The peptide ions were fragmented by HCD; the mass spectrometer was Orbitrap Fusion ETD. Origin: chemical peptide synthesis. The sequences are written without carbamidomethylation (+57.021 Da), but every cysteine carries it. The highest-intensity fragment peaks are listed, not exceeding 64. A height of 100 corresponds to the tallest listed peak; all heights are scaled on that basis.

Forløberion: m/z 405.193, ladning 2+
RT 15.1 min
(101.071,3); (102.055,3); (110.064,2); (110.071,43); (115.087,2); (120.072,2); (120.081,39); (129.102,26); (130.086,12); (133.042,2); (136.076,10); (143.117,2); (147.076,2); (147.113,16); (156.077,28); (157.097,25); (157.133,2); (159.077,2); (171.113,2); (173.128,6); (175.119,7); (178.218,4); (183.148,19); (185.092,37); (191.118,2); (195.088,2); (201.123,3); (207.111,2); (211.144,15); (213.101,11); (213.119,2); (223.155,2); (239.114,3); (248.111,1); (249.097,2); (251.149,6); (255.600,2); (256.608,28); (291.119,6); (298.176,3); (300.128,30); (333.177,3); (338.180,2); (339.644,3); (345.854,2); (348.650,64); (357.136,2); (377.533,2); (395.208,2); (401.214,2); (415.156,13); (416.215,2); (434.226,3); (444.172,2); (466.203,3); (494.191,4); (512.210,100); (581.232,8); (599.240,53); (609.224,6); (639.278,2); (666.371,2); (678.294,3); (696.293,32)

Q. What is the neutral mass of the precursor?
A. A neutral mass of 808.371 Da follows from (m/z − 1.00728) × 2.

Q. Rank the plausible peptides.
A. LPSPDSGH [near certain]

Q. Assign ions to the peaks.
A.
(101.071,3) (unassigned); (102.055,3) (unassigned); (110.064,2) (unassigned); (110.071,43) (imm H); (115.087,2) (unassigned); (120.072,2) (unassigned); (120.081,39) (unassigned); (129.102,26) (unassigned); (130.086,12) (unassigned); (133.042,2) (unassigned); (136.076,10) (unassigned); (143.117,2) (unassigned); (147.076,2) (unassigned); (147.113,16) (unassigned); (156.077,28) (y1); (157.097,25) (internal-PS-CO); (157.133,2) (unassigned); (159.077,2) (unassigned); (171.113,2) (unassigned); (173.128,6) (unassigned); (175.119,7) (unassigned); (178.218,4) (unassigned); (183.148,19) (a2); (185.092,37) (internal-PS); (191.118,2) (unassigned); (195.088,2) (y2-H2O); (201.123,3) (unassigned); (207.111,2) (unassigned); (211.144,15) (b2); (213.101,11) (y2); (213.119,2) (unassigned); (223.155,2) (unassigned); (239.114,3) (unassigned); (248.111,1) (unassigned); (249.097,2) (unassigned); (251.149,6) (unassigned); (255.600,2) (unassigned); (256.608,28) (y5 2+); (291.119,6) (y6-H2O 2+); (298.176,3) (b3); (300.128,30) (y3); (333.177,3) (unassigned); (338.180,2) (unassigned); (339.644,3) (y7-H2O 2+); (345.854,2) (unassigned); (348.650,64) (y7 2+); (357.136,2) (internal-PDSG); (377.533,2) (unassigned); (395.208,2) (unassigned); (401.214,2) (unassigned); (415.156,13) (y4); (416.215,2) (unassigned); (434.226,3) (unassigned); (444.172,2) (unassigned); (466.203,3) (unassigned); (494.191,4) (unassigned); (512.210,100) (y5); (581.232,8) (y6-H2O); (599.240,53) (y6); (609.224,6) (unassigned); (639.278,2) (unassigned); (666.371,2) (unassigned); (678.294,3) (unassigned); (696.293,32) (y7)

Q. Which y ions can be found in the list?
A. y1, y2, y3, y4, y5, y6 and y7.

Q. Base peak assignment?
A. m/z 512.210 is y5: the last 5 residues (PDSGH), charge 1+.

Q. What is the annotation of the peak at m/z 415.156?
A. m/z 415.156 is identified as y4, representing the last 4 residues (DSGH), charge 1+.

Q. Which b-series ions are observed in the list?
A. b2 and b3.